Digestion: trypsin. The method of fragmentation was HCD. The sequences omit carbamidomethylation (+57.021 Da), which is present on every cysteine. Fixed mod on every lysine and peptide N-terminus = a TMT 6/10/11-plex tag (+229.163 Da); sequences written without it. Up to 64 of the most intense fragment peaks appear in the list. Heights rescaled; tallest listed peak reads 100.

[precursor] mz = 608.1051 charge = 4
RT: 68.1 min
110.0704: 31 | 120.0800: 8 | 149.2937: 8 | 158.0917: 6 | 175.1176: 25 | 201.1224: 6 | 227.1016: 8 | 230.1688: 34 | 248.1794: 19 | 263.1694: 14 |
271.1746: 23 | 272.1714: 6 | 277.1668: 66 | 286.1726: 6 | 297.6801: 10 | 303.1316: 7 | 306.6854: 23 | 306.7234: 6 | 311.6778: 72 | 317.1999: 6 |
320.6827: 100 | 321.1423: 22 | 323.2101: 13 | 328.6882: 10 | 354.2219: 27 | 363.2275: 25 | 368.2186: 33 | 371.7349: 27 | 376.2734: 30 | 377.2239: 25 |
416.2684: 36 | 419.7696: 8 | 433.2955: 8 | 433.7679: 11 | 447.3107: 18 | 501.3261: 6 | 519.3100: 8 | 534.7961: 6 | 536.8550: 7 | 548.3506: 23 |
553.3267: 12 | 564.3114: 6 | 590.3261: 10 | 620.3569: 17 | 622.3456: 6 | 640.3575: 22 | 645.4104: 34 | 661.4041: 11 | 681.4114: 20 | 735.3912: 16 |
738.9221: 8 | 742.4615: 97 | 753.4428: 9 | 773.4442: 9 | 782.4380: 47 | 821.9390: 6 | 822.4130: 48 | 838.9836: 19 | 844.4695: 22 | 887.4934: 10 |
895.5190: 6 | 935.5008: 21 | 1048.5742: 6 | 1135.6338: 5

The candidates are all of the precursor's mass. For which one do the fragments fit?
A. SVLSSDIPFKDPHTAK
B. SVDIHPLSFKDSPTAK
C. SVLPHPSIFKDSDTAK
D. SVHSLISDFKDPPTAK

SVHSLISDFKDPPTAK (D).

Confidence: almost certain
Labelled peaks: 320.6827 is b4++, 742.4615 is y5, 311.6778 is b4-H2O++, 277.1668 is b3++, 782.4380 is y10++, 416.2684 is b2, 230.1688 is intact tag, 645.4104 is y4, 368.2186 is b5-H2O++, 110.0704 is H immonium, 376.2734 is y1, 371.7349 is y5++, 377.2239 is b5++, 640.3575 is b4, 844.4695 is b11++, 681.4114 is y8++, 838.9836 is y11++, 447.3107 is y2, 620.3569 is DFK internal, 323.2101 is y4++, 553.3267 is b3, 433.7679 is b6++, 753.4428 is b5, 120.0800 is F immonium, 738.9221 is y9++, 895.5190 is y12++, 622.3456 is b4-H2O, 201.1224 is SL internal, 534.7961 is b8++, 317.1999 is b1